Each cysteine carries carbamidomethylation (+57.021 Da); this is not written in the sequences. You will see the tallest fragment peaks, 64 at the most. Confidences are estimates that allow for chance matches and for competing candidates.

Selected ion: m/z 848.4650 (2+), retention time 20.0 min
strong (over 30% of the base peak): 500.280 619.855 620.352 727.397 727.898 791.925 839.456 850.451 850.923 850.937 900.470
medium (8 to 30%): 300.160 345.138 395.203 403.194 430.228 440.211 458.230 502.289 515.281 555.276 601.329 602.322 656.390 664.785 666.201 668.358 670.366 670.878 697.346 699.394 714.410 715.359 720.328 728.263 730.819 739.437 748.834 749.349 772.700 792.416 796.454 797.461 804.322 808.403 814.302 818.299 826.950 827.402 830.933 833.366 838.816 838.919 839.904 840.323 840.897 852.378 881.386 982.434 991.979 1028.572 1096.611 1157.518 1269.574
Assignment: IEGGTPLKGEITPQGAK
Est. probability: 99%
Mass error: -2.9 ppm; Bonds covered: 10 of 16; Protein match: UDP-N-acetylglucosamine 1-carboxyvinyltransferase (murA, A0ABY0M0L1); Observed mass: 1694.915 Da
Peak labels:
ion	m/z
y5	500.280
y6	601.329
y7	714.410
y9	900.470
y10	1028.572
y12(2+)	619.855
y15(2+)	727.397
y16(2+)	791.925
b3	300.160
b5	458.230
b6	555.276
b7	668.358
b8	796.454
b5-18	440.211
a5	430.228
parent-18(2+)	839.456
int(EGGT)	345.138
y12(2+) 13C	620.352
y15(2+) 13C	727.898

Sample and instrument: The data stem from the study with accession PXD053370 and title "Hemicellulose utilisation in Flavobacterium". The sample under study is from Flavobacterium sp. F52. Whole-cell proteomics of Flavobacterium strains grown on xyloglucan versus glucose as sole carbon source to identify the machinery for xyloglucan utilisation. Triplicate cultures were compared by label-free quantification, revealing an induced polysaccharide utilisation locus (XyGUL). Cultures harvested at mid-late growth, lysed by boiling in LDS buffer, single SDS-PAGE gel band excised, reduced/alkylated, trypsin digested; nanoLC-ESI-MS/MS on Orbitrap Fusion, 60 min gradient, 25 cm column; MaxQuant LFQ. Experimental condition: strain: DSM2064 (UW101); material: whole cells; medium: minimal A medium with glucose. Digestion protease: trypsin. Run on Orbitrap Fusion.